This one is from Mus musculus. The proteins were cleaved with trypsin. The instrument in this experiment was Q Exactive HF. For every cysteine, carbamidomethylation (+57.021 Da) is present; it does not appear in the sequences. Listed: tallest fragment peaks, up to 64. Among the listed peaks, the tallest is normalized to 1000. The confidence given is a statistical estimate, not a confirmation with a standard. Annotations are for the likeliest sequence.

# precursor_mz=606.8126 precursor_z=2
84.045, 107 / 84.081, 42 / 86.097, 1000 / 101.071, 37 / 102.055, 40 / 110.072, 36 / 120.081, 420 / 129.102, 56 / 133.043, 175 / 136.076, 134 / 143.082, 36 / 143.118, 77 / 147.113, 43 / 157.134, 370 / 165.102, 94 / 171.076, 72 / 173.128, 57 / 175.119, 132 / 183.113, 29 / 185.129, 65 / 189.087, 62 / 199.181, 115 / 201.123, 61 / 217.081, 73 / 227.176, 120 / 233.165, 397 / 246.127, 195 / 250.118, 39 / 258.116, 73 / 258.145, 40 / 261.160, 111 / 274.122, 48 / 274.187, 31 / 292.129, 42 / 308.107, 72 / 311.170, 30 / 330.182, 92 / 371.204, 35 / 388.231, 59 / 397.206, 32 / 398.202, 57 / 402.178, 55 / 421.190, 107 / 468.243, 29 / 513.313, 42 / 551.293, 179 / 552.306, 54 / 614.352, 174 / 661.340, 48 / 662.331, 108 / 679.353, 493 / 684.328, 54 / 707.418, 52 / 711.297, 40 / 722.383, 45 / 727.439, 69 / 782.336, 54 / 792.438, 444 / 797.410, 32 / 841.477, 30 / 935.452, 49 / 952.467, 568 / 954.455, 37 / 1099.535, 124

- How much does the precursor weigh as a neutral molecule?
  1211.611 Da [(m/z − 1.00728) × 2].

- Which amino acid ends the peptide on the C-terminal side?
  Arginine (R)

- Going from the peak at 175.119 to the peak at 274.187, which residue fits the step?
  The observed gap, 99.068, agrees with the residue mass of valine (V), 99.068.

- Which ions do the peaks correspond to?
  84.045: imm Q-NH3, 86.097: imm L/I, 101.071: imm Q, 120.081: imm F, 133.043: imm C(cam), 136.076: imm Y, 175.119: y1, 233.165: a2, 246.127: int. CI-CO, 261.160: b2, 274.122: int. CI, 274.187: y2, 292.129: int. QY, 308.107: int. FC, 371.204: y3-NH3, 388.231: y3, 402.178: int. CIQ, 421.190: b3, 551.293: y4, 662.331: b5, 679.353: y5, 792.438: y6, 952.467: y7, 1099.535: y8

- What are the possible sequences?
    IFCIQYNVR - 99%

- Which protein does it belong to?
  Myosin-4 (Myh4, Q5SX39), residues 815 to 823 (shared; other genes: 3).

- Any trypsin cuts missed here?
  No missed sites.

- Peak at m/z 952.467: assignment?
  The signal at m/z 952.467 corresponds to y7, namely the last 7 residues (CIQYNVR), charge 1+.

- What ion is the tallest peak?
  The signal at m/z 86.097 is annotated imm L/I: the immonium ion of leucine or isoleucine.